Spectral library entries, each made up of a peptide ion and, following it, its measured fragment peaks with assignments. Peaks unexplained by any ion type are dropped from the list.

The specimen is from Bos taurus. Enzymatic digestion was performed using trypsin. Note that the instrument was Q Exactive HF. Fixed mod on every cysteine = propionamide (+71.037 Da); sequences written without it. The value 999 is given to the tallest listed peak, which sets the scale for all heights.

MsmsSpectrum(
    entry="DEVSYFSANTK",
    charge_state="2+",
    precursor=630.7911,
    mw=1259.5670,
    data={120.081: (86, "imm F"), 129.102: (125, "y1-H2O"), 131.081: (206, "int(SA-CO)"), 136.076: (169, "imm Y"), 147.113: (112, "y1"), 159.077: (158, "int(SA)"), 169.097: (170, "int(VS-H2O)"), 187.107: (131, "int(VS)"), 217.082: (472, "a2"), 245.077: (999, "b2"), 248.161: (70, "y2"), 344.145: (100, "b3"), 362.206: (136, "y3"), 413.165: (97, "b4-H2O"), 431.177: (66, "b4"), 433.237: (97, "y4"), 520.271: (217, "y5"), 667.338: (248, "y6"), 830.402: (129, "y7"), 917.433: (388, "y8"), 1016.514: (155, "y9")}
)
Probability: 99%

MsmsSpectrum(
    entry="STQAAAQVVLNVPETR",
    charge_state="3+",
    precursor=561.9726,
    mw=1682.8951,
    data={143.081: (117, "int(AA)"), 161.092: (133, "a2"), 175.119: (161, "y1"), 189.087: (125, "b2"), 200.103: (132, "int(QA)"), 228.134: (116, "int(QV)"), 251.634: (124, "y4^2"), 276.167: (299, "y2"), 299.131: (113, "b3-H2O"), 502.260: (999, "y4"), 530.256: (204, "b6"), 601.330: (152, "y5"), 658.313: (200, "b7"), 715.371: (617, "y6"), 757.382: (217, "b8"), 828.453: (601, "y7"), 927.530: (127, "y8")}
)
Probability: 99%